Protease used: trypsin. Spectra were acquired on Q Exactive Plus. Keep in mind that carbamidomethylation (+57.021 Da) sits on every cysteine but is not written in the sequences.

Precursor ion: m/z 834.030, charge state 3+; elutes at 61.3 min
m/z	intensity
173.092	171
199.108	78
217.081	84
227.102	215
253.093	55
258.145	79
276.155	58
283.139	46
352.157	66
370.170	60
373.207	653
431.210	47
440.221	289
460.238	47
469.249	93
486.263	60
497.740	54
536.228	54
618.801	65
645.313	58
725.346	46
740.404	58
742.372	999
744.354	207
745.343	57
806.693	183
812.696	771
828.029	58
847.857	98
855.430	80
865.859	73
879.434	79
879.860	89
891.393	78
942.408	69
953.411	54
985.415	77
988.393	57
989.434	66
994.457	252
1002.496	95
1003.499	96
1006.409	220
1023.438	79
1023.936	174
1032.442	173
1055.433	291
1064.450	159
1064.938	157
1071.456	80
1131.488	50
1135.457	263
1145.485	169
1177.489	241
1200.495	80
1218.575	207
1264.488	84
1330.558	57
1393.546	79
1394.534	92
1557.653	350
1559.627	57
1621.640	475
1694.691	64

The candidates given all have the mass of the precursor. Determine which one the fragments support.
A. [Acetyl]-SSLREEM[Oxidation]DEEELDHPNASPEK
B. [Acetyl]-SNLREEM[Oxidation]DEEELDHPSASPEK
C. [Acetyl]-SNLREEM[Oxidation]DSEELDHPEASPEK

Option A.

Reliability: 99%
Fragment assignments:
- 199.11: int(PE-CO)
- 217.08: b2
- 227.10: int(PE)
- 253.09: int(DH)
- 258.15: y2-H2O
- 276.16: y2
- 283.14: int(PNA)
- 370.17: int(PNAS)
- 373.21: y3
- 431.21: y8-H2O++
- 440.22: y8++
- 460.24: y4
- 469.25: b4-NH3
- 486.26: b4
- 497.74: y9++
- 618.80: y11++
- 645.31: y6
- 725.35: y7-NH3
- 742.37: y7
- 744.35: b6
- 812.70: prec-CH4SO+++
- 828.03: prec-H2O+++
- 879.43: y8
- 879.86: b14++
- 891.39: b7
- 985.42: b16++
- 988.39: b8-H2O
- 994.46: y9
- 1006.41: b8
- 1055.43: b18-H2O++
- 1064.45: b18++
- 1071.46: b9-CH4SO
- 1135.46: b9
- 1177.49: b20++
- 1200.50: b10-CH4SO
- 1218.58: y11-H2O
- 1264.49: b10
- 1393.55: b11
- 1557.65: b13-CH4SO
- 1621.64: b13